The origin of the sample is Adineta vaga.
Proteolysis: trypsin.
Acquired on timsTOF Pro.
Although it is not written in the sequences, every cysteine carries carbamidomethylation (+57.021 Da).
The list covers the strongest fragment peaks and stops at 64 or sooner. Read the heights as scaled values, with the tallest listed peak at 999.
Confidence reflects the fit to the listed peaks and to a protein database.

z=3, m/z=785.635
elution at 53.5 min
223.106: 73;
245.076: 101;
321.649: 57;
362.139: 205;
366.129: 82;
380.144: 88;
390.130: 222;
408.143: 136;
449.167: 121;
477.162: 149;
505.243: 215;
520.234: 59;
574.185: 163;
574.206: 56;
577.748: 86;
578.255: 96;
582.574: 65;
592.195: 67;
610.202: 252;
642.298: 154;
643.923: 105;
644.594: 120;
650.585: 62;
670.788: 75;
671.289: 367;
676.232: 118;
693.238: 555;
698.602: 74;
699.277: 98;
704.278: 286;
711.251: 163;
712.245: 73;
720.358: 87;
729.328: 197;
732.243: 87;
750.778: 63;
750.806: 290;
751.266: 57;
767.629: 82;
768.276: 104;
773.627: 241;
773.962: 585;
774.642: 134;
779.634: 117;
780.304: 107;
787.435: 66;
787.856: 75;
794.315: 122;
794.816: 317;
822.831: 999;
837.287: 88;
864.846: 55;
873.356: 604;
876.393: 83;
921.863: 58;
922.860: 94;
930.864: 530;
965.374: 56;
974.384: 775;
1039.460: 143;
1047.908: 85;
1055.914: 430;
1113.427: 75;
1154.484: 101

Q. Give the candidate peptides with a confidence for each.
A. EDYSDTGSCWDYFSHDQSR (very high, 99%)

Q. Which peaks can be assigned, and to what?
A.
245.076 b2
321.649 y5^2+
366.129 int. DYS
380.144 a3
390.130 b3-H2O
408.143 b3
477.162 b4-H2O
505.243 y4
520.234 y8^2+
577.748 y9^2+
578.255 y9^2+ 13C
592.195 b5-H2O
610.202 b5
642.298 y5
670.788 y10^2+
693.238 b6-H2O
704.278 y17^3+
711.251 b6
729.328 y6
750.806 y11^2+
768.276 b7
779.634 precursor-H2O^3+
794.315 y12^2+
822.831 y13^2+
837.287 b8-H2O
864.846 y14-NH3^2+
873.356 y14^2+
876.393 y7
921.863 y15-H2O^2+
930.864 y15^2+
965.374 y16-H2O^2+
974.384 y16^2+
1039.460 y8
1055.914 y17^2+
1113.427 y18^2+
1154.484 y9